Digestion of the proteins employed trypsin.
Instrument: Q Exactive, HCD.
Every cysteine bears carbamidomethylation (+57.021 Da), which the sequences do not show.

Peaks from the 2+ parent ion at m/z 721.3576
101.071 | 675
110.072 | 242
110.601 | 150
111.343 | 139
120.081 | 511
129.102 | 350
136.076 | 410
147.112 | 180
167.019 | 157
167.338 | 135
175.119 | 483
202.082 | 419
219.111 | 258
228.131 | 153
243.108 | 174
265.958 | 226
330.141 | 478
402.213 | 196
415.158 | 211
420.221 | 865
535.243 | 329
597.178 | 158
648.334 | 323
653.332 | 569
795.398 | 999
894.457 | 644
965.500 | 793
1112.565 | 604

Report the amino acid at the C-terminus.
It is arginine (R).

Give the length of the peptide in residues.
It contains 13 residues.

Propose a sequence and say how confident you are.
SNQFAVFIDSTGR
Probability: 0.99

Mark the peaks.
Imm-Q = 101.071 | Imm-F = 120.081 | y1 = 175.119 | b2 = 202.082 | internal-FA = 219.111 | internal-NQ = 243.108 | b3 = 330.141 | y4-H2O = 402.213 | y4 = 420.221 | y5 = 535.243 | y6 = 648.334 | y7 = 795.398 | y8 = 894.457 | y9 = 965.500 | y10 = 1112.565